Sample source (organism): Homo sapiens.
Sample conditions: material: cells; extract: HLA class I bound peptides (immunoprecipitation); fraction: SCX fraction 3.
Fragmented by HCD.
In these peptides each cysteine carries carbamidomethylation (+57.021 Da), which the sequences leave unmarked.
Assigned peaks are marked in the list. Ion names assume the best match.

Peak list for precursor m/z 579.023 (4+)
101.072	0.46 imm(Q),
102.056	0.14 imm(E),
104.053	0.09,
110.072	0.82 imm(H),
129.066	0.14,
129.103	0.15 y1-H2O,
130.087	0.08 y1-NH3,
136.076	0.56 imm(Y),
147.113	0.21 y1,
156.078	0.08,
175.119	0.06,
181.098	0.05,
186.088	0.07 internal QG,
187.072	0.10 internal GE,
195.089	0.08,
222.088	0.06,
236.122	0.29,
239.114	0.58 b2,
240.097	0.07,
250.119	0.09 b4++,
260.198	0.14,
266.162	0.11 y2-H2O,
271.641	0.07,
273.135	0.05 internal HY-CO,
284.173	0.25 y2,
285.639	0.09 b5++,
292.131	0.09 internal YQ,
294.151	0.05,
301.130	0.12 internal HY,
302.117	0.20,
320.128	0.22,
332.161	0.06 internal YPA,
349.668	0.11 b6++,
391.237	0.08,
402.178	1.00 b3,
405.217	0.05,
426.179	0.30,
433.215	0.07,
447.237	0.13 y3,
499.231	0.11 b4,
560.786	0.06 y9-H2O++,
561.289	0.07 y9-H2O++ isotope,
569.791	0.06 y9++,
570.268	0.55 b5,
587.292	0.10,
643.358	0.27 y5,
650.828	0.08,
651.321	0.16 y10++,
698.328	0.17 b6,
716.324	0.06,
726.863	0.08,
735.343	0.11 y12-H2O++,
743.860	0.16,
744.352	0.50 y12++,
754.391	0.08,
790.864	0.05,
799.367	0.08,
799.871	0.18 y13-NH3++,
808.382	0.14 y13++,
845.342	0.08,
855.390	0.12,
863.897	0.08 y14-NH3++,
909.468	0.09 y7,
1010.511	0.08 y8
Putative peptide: THYPAQQGEYQTHQ[+0.9840]PVYHK
Estimated probability: 0.95
Molecular formula: C104H145N29O32; Calculated monoisotopic mass: 2312.0610 Da; Intensity explained: 73%; Cleavages seen: 14 of 18; Source protein: BAG family molecular chaperone regulator 3 (BAG3, O95817); Organism: Homo sapiens; Precursor neutral mass: 2312.063 Da